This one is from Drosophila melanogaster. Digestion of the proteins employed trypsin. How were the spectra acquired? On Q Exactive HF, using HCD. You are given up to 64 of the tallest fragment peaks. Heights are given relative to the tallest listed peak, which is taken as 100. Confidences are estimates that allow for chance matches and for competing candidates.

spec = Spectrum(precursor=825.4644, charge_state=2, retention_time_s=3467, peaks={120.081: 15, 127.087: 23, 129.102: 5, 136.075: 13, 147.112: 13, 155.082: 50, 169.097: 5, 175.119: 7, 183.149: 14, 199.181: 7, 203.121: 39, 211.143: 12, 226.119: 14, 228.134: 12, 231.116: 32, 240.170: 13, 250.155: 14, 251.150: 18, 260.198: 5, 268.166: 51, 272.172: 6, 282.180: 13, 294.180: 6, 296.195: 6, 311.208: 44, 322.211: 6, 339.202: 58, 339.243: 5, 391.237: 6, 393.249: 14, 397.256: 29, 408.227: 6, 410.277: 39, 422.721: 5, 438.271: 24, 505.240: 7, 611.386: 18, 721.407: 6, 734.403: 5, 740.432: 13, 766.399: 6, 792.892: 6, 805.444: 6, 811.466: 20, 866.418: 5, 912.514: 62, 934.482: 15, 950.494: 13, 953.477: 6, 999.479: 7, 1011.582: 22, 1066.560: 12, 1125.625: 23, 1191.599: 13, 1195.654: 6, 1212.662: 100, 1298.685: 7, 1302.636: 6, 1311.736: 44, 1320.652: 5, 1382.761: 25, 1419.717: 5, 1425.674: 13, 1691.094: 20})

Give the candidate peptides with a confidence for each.
GPLAVSNVTAETLHLK, 99%

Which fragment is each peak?
147.112 [y1 +K], 260.198 [y2 +L], 397.256 [y3 +H], 611.386 [y5 +TL], 740.432 [y6 +E], 811.466 [y7 +A], 912.514 [y8 +T], 1011.582 [y9 +V], 1125.625 [y10 +N], 1212.662 [y11 +S], 1311.736 [y12 +V], 1382.761 [y13 +A], 155.082 [b2 +GP], 268.166 [b3 +L], 339.202 [b4 +A], 438.271 [b5 +V], 129.102 [y1-H2O], 250.155 [b3-H2O], 127.087 [a2], 240.170 [a3], 311.208 [a4], 410.277 [a5], 183.149 [internal PL-CO], 211.143 [internal PL], 251.150 [internal LH], 282.180 [internal PLA]

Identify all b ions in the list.
b2, b3, b4 and b5.

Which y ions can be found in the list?
y1, y2, y3, y5, y6, y7, y8, y9, y10, y11, y12 and y13.

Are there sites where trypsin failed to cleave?
None present.